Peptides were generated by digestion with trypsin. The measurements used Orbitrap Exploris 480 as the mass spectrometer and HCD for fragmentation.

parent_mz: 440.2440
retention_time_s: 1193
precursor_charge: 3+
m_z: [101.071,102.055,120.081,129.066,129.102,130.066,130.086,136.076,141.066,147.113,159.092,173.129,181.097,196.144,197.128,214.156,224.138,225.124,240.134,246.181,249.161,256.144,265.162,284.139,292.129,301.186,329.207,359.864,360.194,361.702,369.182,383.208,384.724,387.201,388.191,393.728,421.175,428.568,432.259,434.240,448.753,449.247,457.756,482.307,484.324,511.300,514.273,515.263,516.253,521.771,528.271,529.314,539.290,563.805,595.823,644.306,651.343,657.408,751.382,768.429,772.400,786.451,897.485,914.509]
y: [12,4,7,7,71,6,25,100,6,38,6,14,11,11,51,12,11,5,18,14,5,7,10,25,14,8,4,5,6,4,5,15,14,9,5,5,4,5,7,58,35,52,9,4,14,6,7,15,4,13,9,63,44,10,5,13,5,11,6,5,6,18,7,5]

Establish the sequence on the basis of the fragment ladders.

Precursor record: m/z 440.2440 | charge 3+ | neutral mass 1317.710 Da.

The y ions, taken from the C-terminus, build up from water plus a proton (19.018):
y1 147.113: +128.095 = K
y2 246.181: +99.068 = V
y3 432.259: +186.078 = W
y4 529.314: +97.055 = P
y5 657.408: +128.094 = K
y6 786.451: +129.043 = E
y7 914.509: +128.058 = Q
Taking the last y ion from MH+ leaves 404.21 = a gap (residues unknown)

From these steps alone: <gap 404.21>QEKPWVK.

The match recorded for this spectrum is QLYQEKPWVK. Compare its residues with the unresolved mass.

404.21 = QLY (calculated 404.206)
Whole peptide: calculated 1317.708 Da, measured 1317.710.

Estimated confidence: 99%
Peak annotations:
a1: 101.071
imm E: 102.055
y1-H2O: 129.102
y1-NH3: 130.086
imm Y: 136.076
y1: 147.113
imm W: 159.092
a2: 214.156
b2-H2O: 224.138
b2-NH3: 225.124
y2: 246.181
PW-CO internal: 256.144
y4++: 265.162
PW internal: 284.139
YQ internal: 292.129
y5++: 329.207
y8+++: 359.864
PWV internal: 383.208
y6-H2O++: 384.724
b3-H2O: 387.201
b3-NH3: 388.191
y6++: 393.728
y3: 432.259
parent-H2O+++: 434.240
y7-H2O++: 448.753
y7-NH3++: 449.247
y7++: 457.756
y4-H2O: 511.300
b4-H2O: 515.263
b8-H2O++: 528.271
y4: 529.314
y8++: 539.290
b5-H2O: 644.306
y5: 657.408
b6-H2O: 772.400
y6: 786.451
y7-NH3: 897.485
y7: 914.509